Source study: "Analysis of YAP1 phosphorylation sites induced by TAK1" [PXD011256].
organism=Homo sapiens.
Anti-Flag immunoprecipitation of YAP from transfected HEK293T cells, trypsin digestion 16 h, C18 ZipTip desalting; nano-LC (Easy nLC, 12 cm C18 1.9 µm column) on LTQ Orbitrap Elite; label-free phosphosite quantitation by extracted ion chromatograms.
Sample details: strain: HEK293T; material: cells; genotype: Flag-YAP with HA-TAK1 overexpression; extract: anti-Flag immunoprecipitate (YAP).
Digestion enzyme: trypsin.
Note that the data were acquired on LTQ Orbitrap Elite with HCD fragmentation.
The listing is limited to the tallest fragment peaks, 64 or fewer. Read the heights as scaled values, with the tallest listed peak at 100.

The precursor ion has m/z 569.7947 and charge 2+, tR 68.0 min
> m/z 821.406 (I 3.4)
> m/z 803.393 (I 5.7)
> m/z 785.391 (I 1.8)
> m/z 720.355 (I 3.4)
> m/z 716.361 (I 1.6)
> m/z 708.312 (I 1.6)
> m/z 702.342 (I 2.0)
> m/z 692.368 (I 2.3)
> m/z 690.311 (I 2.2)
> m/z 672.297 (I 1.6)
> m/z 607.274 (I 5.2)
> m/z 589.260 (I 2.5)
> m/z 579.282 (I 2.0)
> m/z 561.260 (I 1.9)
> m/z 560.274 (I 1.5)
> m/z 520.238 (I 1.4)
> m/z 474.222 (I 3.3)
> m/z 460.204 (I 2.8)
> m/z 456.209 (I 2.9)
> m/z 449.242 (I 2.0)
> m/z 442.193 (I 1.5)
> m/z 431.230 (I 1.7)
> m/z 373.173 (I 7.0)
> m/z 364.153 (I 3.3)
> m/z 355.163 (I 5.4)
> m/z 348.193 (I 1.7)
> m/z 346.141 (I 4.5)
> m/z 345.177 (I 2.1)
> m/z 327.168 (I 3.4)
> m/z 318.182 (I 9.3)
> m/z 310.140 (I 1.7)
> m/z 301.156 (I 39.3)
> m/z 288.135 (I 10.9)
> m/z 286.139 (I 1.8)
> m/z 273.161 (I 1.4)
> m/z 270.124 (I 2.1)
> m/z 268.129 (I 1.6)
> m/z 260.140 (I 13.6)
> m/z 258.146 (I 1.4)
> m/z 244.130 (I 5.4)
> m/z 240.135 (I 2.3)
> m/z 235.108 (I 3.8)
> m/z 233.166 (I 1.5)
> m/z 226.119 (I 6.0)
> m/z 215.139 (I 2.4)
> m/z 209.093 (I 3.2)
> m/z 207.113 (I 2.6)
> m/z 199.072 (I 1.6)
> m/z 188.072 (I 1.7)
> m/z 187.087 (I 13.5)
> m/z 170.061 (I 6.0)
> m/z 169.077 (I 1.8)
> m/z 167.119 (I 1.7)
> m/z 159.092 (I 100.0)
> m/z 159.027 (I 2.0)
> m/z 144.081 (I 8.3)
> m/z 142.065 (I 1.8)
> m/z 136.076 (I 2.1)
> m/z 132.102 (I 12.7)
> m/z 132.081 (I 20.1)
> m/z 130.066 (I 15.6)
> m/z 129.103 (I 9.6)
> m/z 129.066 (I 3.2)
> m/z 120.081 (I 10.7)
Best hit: DKESFLTWL
Reliability: 0.99
Formula: C54H79N11O16
Calculated monoisotopic mass: 1137.5706 Da
Mass error: +3.7 ppm
Explained intensity: 59%
Bond coverage: 7 of 8
Source protein: Transcriptional coactivator YAP1 (YAP1, P46937)
Organism: Homo sapiens
Precursor neutral mass: 1137.575 Da
Termini: one end was not made by the enzyme
Stretches of unproven order: D1-K2
Annotation: Imm-F at 120.081 | y1 at 132.102 | Imm-W at 159.092 | internal SF-CO at 207.113 | internal LT at 215.139 | b2-H2O at 226.119 | internal SF at 235.108 | internal KE-H2O at 240.135 | b2 at 244.130 | internal KE at 258.146 | internal TW-CO at 260.140 | internal TW-H2O at 270.124 | internal TW at 288.135 | y2 at 318.182 | a3 at 345.177 | internal ESF-H2O at 346.141 | internal SFL at 348.193 | b3-H2O at 355.163 | internal ESF at 364.153 | b3 at 373.173 | b4-H2O at 442.193 | internal SFLT at 449.242 | b4 at 460.204 | a5 at 579.282 | b5-H2O at 589.260 | b5 at 607.274 | a6 at 692.368 | b6-H2O at 702.342 | b6 at 720.355 | b7-H2O at 803.393 | b7 at 821.406